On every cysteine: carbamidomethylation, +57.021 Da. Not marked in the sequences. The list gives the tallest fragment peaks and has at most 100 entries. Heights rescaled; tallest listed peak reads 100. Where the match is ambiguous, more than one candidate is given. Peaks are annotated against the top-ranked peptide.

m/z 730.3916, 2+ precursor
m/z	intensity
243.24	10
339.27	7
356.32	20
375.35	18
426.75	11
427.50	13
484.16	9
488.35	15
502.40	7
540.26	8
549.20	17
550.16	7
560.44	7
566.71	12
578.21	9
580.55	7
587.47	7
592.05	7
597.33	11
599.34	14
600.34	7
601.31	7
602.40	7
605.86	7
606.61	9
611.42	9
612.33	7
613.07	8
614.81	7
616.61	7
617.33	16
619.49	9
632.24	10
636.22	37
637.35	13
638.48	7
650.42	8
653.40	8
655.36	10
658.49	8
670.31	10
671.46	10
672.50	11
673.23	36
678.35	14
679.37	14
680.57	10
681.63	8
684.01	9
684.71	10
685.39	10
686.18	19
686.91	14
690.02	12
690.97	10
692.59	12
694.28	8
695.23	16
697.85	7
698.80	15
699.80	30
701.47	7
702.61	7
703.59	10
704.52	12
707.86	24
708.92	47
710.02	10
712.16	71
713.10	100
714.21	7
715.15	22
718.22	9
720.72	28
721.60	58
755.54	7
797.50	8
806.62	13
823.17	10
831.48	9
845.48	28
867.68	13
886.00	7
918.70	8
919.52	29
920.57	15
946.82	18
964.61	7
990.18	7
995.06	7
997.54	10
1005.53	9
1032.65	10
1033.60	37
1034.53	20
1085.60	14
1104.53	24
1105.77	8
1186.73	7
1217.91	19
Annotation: b_2 (243.24); b_3-NH3 (339.27); b_3 (356.32); y_3 (375.35); y_4 (488.35); b_6-H2O (597.33); y_5 (617.33); y_12^2+ (673.23); parent-H2O^2+ (721.60); y_7 (845.48); y_9 (1033.60); y_9 M+1 (1034.53); b_10 (1085.60); y_10 (1104.53); b_11 (1186.73); y_11 (1217.91)
Call: NQLASTLDELTVR - very high
Formula: C61H106N18O23
Mass error: +0.6 ppm
Matched intensity: 23%
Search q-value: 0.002
Observed mass: 1458.769 Da
Order not fixed by the main ion series: S5-T6, L7-D8, V12-R13

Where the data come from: Experimental condition: organism: uncultivated soil bacteria; material: soil (bacterial protein); setting: grassland soil, untreated control area, 5-10 cm depth. enzyme=trypsin. Instrument | LTQ Orbitrap. The fragment scans are low resolution (about ±0.5 m/z).